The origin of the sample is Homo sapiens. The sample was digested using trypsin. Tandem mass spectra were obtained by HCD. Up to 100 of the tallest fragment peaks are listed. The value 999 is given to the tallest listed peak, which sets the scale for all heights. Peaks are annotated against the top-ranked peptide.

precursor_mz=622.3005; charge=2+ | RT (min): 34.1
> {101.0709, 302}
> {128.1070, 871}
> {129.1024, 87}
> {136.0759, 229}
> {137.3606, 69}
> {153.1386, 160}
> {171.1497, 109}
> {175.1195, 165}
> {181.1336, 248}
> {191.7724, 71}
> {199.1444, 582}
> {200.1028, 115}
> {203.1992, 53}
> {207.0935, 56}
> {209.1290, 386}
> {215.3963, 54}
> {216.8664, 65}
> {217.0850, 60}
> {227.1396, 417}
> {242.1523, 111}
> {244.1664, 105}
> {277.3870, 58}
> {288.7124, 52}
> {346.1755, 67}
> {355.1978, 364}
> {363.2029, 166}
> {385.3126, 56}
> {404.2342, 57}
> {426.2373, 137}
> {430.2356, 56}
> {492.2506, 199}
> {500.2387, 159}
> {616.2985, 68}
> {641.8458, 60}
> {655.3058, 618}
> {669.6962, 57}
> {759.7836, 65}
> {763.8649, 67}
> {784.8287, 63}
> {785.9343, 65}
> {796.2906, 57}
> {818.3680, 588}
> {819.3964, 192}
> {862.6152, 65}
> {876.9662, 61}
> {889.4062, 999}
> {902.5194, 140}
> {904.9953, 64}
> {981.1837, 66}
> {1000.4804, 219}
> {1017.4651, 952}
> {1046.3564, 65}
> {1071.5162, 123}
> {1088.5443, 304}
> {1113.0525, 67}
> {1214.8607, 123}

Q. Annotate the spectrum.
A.
175.1195 → y(1) +R
363.2029 → y(3) +ST
655.3058 → y(5) +YE
818.3680 → y(6) +Y
889.4062 → y(7) +A
1017.4651 → y(8) +Q
227.1396 → b(2) +[+42.0106]-LA
355.1978 → b(3) +Q
426.2373 → b(4) +A
346.1755 → y(3)-NH3
209.1290 → b(2)-H2O
128.1070 → a(1)
199.1444 → a(2)
200.1028 → int AQ
101.0709 → imm Q
136.0759 → imm Y

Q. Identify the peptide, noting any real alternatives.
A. [+42.0106]-LAQAYYESTR, very strong, 99%

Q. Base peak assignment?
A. That peak, m/z 889.4062, is y(7): the last 7 residues (AYYESTR), charge 1+.

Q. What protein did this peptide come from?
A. Filaggrin (FLG, P20930), residues 81 to 90.

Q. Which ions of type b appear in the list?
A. b2, b3 and b4.